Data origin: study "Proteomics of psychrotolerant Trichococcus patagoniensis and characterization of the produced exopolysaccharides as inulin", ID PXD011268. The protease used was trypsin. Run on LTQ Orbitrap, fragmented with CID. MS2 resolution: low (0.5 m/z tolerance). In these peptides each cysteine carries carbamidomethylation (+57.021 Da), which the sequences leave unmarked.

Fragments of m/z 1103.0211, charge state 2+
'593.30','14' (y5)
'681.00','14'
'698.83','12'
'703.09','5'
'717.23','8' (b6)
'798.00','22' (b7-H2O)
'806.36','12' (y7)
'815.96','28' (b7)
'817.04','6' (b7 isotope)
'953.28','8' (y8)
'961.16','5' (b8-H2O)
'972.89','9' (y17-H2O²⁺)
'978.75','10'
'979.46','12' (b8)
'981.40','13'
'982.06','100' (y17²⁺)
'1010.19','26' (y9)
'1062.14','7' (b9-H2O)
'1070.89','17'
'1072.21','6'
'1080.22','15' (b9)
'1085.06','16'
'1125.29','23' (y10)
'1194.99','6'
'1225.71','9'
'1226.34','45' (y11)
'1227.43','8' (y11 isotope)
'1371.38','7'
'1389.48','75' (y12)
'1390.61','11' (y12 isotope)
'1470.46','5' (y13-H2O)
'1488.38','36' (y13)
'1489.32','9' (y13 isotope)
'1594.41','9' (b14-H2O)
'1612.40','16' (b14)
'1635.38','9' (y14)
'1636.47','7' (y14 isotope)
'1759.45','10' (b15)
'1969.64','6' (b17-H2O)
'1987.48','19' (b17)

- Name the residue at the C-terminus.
  Lysine (K).

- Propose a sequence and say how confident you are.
  ELPETFVYTDGM(+15.99)NVM(+15.99)EVAK (0.99)

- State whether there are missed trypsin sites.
  No.

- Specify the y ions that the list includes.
  y5, y7, y8, y9, y10, y11, y12, y13, y14 and y17.

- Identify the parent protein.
  Translation initiation factor IF-2 (infB, A0A2T5IKA0), residues 233 to 251.